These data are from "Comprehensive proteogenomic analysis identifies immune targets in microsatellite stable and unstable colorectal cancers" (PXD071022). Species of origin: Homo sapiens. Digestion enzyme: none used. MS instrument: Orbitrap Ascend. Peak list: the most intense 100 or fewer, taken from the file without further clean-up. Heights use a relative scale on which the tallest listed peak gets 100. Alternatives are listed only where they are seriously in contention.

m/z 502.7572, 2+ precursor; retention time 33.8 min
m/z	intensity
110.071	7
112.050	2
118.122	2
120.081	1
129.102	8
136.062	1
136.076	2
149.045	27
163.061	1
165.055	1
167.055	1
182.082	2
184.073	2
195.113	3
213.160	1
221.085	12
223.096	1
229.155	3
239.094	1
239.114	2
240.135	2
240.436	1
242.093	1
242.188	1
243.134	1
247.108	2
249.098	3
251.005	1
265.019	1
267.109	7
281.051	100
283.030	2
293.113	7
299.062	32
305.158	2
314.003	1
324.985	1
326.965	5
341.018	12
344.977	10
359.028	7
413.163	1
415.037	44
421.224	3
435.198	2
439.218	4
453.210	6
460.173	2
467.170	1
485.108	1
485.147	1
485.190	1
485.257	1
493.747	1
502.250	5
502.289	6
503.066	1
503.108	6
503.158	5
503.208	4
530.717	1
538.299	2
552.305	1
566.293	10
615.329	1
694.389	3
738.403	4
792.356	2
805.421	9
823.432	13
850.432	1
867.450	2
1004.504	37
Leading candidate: HESVIKEY [almost certain]
Elemental formula: C45H69N11O15
Calculated monoisotopic mass: 1003.4975 Da
Mass error: +2.4 ppm
Backbone bonds with an ion: 6 of 7
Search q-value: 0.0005
Order not fixed by the main ion series: S3-V4
Peak assignments: 182.082: y1 | 439.218: y3 | 552.305: y4 | 738.403: y6 | 867.450: y7 | 267.109: b2 | 453.210: b4 | 566.293: b5 | 694.389: b6 | 823.432: b7 | 293.113: y2-H2O | 249.098: b2-H2O | 435.198: b4-H2O | 805.421: b7-H2O | 239.114: a2 | 538.299: a5 | 493.747: prec-H2O(2+) | 1004.504: prec | 110.071: immonium H | 136.076: immonium Y